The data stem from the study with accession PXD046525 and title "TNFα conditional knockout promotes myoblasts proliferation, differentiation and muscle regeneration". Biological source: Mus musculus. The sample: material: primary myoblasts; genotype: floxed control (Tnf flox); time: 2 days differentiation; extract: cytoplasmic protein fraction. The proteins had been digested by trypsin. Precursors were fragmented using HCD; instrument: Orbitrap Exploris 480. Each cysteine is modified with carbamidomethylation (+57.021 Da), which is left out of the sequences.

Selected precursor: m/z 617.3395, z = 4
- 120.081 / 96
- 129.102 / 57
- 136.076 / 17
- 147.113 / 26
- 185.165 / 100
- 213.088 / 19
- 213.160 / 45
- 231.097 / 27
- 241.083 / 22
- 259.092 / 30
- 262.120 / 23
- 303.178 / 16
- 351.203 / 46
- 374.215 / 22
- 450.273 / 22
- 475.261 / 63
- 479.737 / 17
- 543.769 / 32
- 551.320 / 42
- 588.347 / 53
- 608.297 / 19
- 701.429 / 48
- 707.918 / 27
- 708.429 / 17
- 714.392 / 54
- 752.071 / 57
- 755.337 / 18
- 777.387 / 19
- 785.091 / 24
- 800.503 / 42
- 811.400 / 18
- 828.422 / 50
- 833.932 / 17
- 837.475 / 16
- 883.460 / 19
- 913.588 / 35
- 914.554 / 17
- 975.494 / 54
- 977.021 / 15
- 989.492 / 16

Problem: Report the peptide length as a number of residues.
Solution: 23 amino acid residues.

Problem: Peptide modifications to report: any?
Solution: Negative.

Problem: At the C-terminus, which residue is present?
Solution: Arginine, i.e. R.

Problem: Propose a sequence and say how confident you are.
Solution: IVSSKDYCVTANSKLVIITAGAR
Match probability: 99%
Lower-ranked matches: none

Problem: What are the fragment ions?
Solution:
  303.178 y3
  374.215 y4
  475.261 y5
  588.347 y6
  701.429 y7
  800.503 y8
  913.588 y9
  707.918 y14++
  837.475 y16++
  752.071 y21+++
  785.091 y22+++
  213.160 b2
  777.387 b14++
  833.932 b15++
  883.460 b16++
  185.165 a2
  136.076 Y immonium
Likely interfering peptide: EEFNYTVGFK (2+, m/z 617.29): y1 147.113, b2 259.092, y3 351.203, y4 450.273, y5 551.320, y7 828.422, y8 975.494